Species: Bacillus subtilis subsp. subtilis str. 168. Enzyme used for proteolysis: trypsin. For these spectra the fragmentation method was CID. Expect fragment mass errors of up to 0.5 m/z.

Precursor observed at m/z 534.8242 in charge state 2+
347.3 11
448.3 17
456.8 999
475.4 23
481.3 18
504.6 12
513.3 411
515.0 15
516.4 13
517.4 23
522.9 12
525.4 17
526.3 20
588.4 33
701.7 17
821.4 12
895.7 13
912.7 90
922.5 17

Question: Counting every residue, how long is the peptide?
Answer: It contains 9 residues.

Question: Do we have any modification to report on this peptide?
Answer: Yes, list carbamylation on the N-terminus.

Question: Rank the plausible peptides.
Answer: {"(carb)-LPNIIQVTK": "90%"}

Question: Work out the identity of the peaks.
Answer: y8²⁺ at 456.8, y4 at 475.4, y5 at 588.4, y8 at 912.7

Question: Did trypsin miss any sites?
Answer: None.